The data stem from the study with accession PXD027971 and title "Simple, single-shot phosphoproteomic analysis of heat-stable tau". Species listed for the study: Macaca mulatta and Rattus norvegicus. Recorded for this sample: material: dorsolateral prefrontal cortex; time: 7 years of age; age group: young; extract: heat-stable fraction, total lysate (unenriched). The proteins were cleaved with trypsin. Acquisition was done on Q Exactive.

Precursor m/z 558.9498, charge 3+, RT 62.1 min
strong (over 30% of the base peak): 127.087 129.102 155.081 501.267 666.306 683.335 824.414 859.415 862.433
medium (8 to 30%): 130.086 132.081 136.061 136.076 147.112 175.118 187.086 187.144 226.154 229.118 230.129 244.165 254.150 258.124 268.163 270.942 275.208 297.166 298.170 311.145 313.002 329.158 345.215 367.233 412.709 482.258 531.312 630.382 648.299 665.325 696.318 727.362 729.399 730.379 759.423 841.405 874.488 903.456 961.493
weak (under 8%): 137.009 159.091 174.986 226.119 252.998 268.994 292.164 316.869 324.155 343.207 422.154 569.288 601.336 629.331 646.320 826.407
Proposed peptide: PGLVDSNPAPPEPQEK
Confidence: 99%
Chemical formula: C73H115N19O26 | Monoisotopic mass: 1673.8261 Da | Error: +0.9 ppm | Explained intensity: 47% | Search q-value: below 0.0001 | Residues the ladder does not order: P1-G2, P8-A9, P11-E12, P13-E15
Peak identities:
a2 127.087
y1-H2O 129.102
y1-NH3 130.086
y1 147.112
b2 155.081
int. PQ 226.119
b3 268.163
int. PPE 324.155
b4 367.233
y7 2+ 412.709
b5 482.258
y4 501.267
b6 569.288
b7-H2O 665.325
b7-NH3 666.306
b7 683.335
y6 727.362
y7 824.414